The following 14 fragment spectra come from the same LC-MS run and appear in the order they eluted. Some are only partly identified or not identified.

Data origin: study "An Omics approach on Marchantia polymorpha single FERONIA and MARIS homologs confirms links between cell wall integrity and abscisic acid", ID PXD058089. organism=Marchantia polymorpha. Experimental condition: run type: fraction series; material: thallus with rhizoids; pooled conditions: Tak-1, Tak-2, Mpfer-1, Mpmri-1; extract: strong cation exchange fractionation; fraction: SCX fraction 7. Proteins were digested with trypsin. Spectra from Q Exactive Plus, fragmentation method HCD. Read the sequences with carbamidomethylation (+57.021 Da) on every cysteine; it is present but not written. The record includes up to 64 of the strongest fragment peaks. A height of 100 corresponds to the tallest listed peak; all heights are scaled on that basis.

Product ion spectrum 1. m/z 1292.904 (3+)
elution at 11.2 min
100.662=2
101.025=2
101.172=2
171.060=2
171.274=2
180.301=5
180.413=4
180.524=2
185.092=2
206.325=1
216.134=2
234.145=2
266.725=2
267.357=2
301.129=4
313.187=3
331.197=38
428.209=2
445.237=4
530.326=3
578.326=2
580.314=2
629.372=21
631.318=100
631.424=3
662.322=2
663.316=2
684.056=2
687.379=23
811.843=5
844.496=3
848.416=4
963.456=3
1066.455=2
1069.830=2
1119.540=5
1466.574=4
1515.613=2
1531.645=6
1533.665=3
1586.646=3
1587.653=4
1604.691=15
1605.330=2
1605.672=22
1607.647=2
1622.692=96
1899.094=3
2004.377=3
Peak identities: no assignments
Proposed peptide: unidentified

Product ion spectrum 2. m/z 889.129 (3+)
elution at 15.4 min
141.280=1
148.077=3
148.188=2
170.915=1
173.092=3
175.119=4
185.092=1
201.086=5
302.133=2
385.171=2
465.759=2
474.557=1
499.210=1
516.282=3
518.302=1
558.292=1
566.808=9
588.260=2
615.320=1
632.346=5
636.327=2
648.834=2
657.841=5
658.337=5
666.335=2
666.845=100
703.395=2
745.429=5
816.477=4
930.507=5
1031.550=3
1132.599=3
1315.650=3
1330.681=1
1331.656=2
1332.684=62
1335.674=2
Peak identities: no assignments
Proposed peptide: unknown

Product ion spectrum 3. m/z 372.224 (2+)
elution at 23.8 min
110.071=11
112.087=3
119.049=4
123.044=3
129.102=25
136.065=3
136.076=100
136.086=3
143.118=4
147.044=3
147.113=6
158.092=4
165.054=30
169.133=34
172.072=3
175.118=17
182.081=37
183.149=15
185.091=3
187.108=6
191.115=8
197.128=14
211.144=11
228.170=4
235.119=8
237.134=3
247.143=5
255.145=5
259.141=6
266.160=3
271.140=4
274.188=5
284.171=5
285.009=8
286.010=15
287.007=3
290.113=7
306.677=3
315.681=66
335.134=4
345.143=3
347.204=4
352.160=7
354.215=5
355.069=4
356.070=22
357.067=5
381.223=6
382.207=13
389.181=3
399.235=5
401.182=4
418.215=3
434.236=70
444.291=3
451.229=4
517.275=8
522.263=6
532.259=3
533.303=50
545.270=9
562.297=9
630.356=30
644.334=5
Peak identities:
112.087,imm. R-17
158.092,y1-17
175.118,y1
183.149,a2
211.144,b2
259.141,y2-17
306.677,y6-18^2
315.681,y6^2
347.204,y3
434.236,y4
533.303,y5
630.356,y6
Proposed peptide: LPVSATR [0.85]; alternatively none of these [0.15]
Looks chimeric with: DVHVAVDPHK, 3+, precursor 372.87. Ions: y1 147.113, y2 284.171, b3 352.160, y3 381.223, b4 451.229, b5 522.263

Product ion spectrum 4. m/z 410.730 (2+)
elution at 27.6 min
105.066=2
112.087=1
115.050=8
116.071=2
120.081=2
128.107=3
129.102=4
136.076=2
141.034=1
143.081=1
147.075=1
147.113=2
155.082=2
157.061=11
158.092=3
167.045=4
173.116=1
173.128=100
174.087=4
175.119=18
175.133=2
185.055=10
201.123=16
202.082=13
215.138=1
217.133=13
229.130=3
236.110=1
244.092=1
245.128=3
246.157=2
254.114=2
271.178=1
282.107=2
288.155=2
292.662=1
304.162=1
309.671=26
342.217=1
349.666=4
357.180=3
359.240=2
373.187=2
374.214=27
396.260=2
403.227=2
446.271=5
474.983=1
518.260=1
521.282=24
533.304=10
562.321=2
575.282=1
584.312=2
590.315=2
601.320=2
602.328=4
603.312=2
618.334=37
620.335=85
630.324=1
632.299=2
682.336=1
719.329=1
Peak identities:
112.087,imm. R-17
158.092,y1-17
173.128,a2
175.119,y1
201.123,b2
229.130,y2-17
246.157,y2
288.155,b3
342.217,y3-17
357.180,b4-18
359.240,y3
446.271,y4
533.304,y5
602.328,y6-18
603.312,y6-17
620.335,y6
Proposed peptide: SISSSLAR [0.95]
Looks chimeric with: KALTVSGGDVER, 3+, precursor 411.23. Ions: y2 304.162, y3 403.227, y4 518.260, y5 575.282, y6 632.299, y7 719.329

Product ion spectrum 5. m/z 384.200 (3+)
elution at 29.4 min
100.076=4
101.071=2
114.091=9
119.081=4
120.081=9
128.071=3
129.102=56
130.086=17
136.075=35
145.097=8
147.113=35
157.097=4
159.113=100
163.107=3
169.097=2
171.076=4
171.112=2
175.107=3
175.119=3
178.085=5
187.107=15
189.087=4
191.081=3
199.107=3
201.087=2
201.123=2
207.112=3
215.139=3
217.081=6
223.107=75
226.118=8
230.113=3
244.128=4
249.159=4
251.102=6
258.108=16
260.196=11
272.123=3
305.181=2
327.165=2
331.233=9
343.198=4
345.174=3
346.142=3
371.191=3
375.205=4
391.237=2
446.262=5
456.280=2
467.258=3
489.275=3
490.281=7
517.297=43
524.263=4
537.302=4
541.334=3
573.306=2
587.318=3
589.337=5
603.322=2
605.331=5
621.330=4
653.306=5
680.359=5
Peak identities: no assignments
Proposed peptide: none found

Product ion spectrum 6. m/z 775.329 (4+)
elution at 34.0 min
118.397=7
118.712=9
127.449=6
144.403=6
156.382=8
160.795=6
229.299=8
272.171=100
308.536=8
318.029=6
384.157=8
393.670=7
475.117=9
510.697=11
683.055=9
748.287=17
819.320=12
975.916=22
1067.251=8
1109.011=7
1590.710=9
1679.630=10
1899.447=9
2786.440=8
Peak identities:
272.171,y2
510.697,b10^2
748.287,b7
819.320,b8
975.916,y19^2
Proposed peptide: HSSYSGEANSQGSNGVETDGM[Oxidation]KDVSNGDPR [0.60]; alternatively none of these [0.40]

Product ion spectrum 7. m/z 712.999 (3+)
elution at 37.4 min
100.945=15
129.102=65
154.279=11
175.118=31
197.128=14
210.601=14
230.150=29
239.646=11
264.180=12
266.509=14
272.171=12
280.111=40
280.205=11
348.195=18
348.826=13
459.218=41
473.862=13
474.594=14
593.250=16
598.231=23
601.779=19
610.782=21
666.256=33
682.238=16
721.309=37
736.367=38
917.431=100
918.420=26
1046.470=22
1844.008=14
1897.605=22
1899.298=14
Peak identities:
175.118,y1
197.128,PV internal
230.150,TK internal
280.111,a2
459.218,y8^2
593.250,y5
601.779,b10-18^2
610.782,b10^2
666.256,b5
721.309,y6
736.367,y13^2
917.431,y8
1046.470,y9
Proposed peptide: CFDKDPVTKEPVQSSEDR [0.90]

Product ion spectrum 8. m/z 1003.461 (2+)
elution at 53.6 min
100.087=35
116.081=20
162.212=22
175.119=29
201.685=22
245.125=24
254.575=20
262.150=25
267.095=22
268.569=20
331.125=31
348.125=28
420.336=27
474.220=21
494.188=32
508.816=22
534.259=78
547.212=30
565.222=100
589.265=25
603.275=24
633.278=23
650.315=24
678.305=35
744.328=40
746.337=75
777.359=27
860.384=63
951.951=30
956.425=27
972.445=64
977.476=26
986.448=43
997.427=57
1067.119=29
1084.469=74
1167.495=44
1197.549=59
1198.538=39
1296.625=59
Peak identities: no assignments
Proposed peptide: none found

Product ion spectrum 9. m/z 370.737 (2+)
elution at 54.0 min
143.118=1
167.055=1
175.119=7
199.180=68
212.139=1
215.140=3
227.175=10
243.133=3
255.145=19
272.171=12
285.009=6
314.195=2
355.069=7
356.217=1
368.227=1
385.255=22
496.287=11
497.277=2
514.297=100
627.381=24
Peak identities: no assignments
Proposed peptide: not identified

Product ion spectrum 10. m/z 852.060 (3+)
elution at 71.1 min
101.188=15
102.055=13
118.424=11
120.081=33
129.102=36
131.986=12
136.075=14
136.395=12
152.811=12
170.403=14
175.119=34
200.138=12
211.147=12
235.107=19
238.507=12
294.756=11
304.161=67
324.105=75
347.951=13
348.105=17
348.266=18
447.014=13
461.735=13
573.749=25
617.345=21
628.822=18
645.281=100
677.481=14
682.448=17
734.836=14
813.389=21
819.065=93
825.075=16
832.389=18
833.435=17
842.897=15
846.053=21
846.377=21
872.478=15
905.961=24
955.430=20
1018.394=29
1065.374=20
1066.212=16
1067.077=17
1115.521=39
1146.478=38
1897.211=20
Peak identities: no assignments
Proposed peptide: no peptide assigned

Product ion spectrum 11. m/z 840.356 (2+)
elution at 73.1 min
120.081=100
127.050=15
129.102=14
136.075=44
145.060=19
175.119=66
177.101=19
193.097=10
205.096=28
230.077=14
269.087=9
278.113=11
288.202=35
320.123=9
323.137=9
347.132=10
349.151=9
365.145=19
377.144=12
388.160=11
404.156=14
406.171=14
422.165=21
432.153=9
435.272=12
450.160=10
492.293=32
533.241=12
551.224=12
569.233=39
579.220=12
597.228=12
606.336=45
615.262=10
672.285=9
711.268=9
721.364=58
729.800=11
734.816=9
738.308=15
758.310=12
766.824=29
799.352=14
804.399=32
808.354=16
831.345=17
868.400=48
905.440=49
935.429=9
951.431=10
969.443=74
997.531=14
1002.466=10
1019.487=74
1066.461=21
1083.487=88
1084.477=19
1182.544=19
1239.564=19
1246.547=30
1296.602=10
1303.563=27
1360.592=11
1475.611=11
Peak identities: no assignments
Proposed peptide: unassigned

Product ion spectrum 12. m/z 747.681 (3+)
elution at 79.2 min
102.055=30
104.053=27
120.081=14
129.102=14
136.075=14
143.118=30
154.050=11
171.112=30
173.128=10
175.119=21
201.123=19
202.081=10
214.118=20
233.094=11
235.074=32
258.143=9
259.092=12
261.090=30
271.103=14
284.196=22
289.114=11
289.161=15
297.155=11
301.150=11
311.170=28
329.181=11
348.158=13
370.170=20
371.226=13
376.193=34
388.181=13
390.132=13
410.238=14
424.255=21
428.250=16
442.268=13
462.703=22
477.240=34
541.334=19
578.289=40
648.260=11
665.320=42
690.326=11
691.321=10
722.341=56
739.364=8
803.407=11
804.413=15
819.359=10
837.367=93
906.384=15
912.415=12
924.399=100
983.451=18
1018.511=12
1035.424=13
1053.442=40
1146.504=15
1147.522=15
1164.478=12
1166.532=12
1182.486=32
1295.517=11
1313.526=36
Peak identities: no assignments
Proposed peptide: no confident match

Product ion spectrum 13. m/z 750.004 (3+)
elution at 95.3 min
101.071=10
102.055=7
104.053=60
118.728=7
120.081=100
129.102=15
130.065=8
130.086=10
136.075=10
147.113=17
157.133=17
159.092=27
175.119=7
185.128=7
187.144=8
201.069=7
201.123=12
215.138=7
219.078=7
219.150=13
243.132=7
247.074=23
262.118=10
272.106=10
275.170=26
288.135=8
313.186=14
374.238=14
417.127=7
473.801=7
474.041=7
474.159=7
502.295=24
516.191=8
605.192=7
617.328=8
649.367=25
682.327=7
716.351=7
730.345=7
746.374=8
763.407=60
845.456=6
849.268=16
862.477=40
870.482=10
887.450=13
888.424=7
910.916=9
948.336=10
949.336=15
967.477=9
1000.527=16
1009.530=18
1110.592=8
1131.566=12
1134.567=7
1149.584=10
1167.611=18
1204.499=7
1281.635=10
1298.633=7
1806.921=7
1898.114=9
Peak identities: no assignments
Proposed peptide: no reliable match

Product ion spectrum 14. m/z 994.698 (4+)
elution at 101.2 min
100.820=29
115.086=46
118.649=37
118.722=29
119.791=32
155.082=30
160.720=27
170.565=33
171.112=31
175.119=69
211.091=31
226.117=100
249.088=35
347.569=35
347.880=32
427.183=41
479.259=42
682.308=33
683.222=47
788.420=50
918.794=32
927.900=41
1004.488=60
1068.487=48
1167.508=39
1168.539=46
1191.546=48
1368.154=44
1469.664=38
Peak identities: no assignments
Proposed peptide: unidentified